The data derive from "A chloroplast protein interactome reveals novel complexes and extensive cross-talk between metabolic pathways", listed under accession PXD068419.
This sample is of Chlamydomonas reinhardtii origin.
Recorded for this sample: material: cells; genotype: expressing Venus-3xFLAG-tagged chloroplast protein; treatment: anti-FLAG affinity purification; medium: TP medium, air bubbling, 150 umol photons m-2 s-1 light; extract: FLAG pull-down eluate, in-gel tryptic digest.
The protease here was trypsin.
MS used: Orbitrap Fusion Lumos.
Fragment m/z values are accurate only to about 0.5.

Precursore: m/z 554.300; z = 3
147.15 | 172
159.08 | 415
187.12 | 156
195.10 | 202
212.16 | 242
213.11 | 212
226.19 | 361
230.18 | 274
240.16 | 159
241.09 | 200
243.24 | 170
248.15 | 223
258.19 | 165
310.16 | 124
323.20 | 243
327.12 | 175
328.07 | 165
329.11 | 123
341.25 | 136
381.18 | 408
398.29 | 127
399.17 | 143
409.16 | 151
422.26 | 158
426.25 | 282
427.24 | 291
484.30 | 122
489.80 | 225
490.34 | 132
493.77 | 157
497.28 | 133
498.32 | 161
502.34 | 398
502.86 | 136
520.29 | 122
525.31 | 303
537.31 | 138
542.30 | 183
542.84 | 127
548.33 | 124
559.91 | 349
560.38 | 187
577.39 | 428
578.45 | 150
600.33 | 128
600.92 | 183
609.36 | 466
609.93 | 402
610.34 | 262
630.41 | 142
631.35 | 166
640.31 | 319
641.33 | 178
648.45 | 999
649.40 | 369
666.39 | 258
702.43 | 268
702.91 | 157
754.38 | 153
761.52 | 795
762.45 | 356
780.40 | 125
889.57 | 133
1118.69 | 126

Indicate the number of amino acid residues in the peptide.
It contains 15 residues.

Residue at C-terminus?
Lysine [K].

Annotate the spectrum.
mz,ion
147.15,y1 +K
248.15,y2 +T
490.34,y4 +NK
577.39,y5 +S
648.45,y6 +A
761.52,y7 +L
381.18,y7++
889.57,y8 +K
502.34,y9++ +N
1118.69,y10 +D
559.91,y10++
609.36,y11++ +V
702.43,y13++ +SV
258.19,b2 +QE
542.84,b10++
631.35,y6-NH3
240.16,b2-H2O
241.09,b2-NH3
426.25,b4-H2O
427.24,b4-NH3
525.31,b5-H2O
640.31,b6-H2O
754.38,b7-H2O
498.32,b9-H2O++
230.18,a2 or y2-H2O
548.33,parent-H2O+++
578.45,y5 iso1
649.40,y6 iso1
762.45,y7 iso1

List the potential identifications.
QESVVDNKLASNKTK
Match probability: 99%
Competing matches: none close

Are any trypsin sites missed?
2 in total, after K8 and K13.

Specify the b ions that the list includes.
b2 and b10.

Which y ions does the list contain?
y1, y2, y4, y5, y6, y7, y8, y9, y10, y11 and y13.